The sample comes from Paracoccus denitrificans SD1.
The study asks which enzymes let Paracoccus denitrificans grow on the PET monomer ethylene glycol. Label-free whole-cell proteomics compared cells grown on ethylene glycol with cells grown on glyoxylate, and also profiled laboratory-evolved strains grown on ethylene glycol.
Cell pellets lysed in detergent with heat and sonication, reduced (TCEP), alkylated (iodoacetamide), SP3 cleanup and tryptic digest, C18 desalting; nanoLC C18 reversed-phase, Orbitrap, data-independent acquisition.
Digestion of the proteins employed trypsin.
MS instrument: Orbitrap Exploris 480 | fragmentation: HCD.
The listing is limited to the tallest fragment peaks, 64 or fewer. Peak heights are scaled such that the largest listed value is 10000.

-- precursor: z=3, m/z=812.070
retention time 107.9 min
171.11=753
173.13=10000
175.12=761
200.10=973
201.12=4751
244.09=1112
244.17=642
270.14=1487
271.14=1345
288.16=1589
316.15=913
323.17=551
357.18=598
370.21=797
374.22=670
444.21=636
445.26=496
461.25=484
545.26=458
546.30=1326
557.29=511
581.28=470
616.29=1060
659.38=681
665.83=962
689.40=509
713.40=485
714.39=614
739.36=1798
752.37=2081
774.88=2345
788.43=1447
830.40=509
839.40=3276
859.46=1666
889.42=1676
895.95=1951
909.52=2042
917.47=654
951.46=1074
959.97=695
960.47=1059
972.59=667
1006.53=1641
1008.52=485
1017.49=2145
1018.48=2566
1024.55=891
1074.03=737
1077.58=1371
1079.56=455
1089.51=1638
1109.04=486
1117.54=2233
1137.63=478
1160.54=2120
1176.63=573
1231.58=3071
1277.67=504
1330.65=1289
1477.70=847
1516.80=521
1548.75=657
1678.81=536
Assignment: TVSLDQLEAFVAAAEHGSFSAAGR 99%
Modifications: none
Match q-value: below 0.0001
Organism: Paracoccus denitrificans
Residues whose order the peaks leave open: T1-V2, G17-F19, A21-G23
Fragment assignments:
175.12: y1
374.22: y4
461.25: y5
752.37: y8
889.42: y9
1018.48: y10
1089.51: y11
545.26: y11^2+
1160.54: y12
1231.58: y13
616.29: y13^2+
1330.65: y14
665.83: y14^2+
1477.70: y15
739.36: y15^2+
1548.75: y16
774.88: y16^2+
839.40: y17^2+
895.95: y18^2+
959.97: y19^2+
1017.49: y20^2+
1074.03: y21^2+
1117.54: y22^2+
201.12: b2
288.16: b3
830.40: y17-H2O^2+
951.46: y19-NH3^2+
1109.04: y22-NH3^2+
270.14: b3-H2O
173.13: a2
171.11: int. VA
244.09: int. DQ
316.15: int. SLD
357.18: int. LDQ
444.21: int. SLDQ
960.47: y19^2+ isotope
Further peaks fit a co-eluting peptide: AQAVIDFTAPAATVAFAELTAQAR (3+), giving b2 200.10, b3 271.14, b4 370.21, y5 546.30, y6 659.38, y7 788.43, y8 859.46, b9 917.47, y9 1006.53, y11 1176.63, y15 1516.80